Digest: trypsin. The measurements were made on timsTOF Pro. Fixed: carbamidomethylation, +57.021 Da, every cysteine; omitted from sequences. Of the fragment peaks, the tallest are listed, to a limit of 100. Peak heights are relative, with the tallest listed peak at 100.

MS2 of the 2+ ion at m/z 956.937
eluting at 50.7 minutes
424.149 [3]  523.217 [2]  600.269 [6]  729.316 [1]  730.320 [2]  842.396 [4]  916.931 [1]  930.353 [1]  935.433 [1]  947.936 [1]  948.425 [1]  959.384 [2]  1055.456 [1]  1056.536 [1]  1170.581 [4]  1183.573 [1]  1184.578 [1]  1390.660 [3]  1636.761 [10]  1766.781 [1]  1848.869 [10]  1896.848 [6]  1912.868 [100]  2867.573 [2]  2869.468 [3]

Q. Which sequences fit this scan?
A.
* FEM(+15.99)VGYNTLLESHNDK [0.99]

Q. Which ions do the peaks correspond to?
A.
424.15: b3
523.22: b4
600.27: y5
729.32: y6
842.40: y7
947.94: precursor-H2O^2+
948.43: precursor-NH3^2+
1056.54: y9
1170.58: y10
1184.58: b10
1390.66: y12
1636.76: y14
1766.78: b15
1912.87: precursor

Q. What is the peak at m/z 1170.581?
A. The m/z 1170.581 peak is y10, meaning the last 10 residues (NTLLESHNDK), charge 1+.